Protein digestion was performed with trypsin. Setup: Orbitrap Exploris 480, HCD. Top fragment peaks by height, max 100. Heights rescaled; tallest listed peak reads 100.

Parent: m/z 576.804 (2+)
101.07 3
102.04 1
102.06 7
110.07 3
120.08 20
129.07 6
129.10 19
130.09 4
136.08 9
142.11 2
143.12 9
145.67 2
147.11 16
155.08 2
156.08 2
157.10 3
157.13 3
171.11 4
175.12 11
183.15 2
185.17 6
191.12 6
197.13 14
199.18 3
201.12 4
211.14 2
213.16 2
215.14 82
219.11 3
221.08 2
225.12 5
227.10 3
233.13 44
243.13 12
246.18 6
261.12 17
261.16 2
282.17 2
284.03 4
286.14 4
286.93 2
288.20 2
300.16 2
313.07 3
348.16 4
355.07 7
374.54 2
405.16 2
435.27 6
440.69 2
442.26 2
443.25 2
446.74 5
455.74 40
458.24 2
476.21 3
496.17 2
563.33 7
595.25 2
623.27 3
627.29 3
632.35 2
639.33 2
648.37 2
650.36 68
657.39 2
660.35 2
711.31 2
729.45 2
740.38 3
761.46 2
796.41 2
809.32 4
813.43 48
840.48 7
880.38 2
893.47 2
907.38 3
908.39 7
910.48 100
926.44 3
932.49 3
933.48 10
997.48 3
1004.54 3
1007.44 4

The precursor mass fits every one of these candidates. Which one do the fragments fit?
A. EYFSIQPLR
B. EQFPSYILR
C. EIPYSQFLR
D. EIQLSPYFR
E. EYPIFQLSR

Answer: C
Counting the matched b and y ions gives 2 for A, 2 for B, 9 for C, 4 for D and 2 for E.

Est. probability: 0.99
Identified fragments: y7 (910.48); a2 (215.14); y5 (650.36); y6 (813.43); PY-28 internal (233.13); y7^2 (455.74); Imm-F (120.08); PY internal (261.12); b2 (243.13); y1 (175.12); Imm-Y (136.08); a1 (102.06); y4 (563.33); y3 (435.27); b2-18 (225.12); y7-18^2 (446.74); PYS internal (348.16); PYSQ internal (476.21); Imm-Q (101.07); IP internal (211.14); IP-28 internal (183.15); y2 (288.20); y7-17 (893.47); y6-17 (796.41); y5-18 (632.35)